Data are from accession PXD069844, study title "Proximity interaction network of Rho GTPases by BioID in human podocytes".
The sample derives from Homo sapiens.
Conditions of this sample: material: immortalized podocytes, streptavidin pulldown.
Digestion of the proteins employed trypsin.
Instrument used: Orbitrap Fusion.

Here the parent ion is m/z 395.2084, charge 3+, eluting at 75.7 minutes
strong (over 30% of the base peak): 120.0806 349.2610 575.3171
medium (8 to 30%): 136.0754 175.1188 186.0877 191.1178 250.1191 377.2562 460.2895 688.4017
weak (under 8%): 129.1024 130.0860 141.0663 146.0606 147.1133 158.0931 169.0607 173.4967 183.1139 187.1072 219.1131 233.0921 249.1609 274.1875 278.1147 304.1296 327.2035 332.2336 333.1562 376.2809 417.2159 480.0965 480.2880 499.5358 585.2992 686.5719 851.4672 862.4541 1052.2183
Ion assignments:
| m/z | ion |
|---|---|
| 120.0806 | immonium F |
| 136.0754 | immonium Y |
| 158.0931 | y(1)-NH3 |
| 175.1188 | y(1) |
| 186.0877 | internal AN |
| 191.1178 | a(2) |
| 219.1131 | b(2) |
| 250.1191 | internal NY-CO |
| 274.1875 | y(2) |
| 278.1147 | internal NY |
| 333.1562 | b(3) |
| 460.2895 | y(3) |
| 575.3171 | y(4) |
| 688.4017 | y(5) |
| 851.4672 | y(6) |
Candidate sequences:
- FANYIDK[Carboxymethyl]VR [leaning]
Measured neutral mass: 1182.603 Da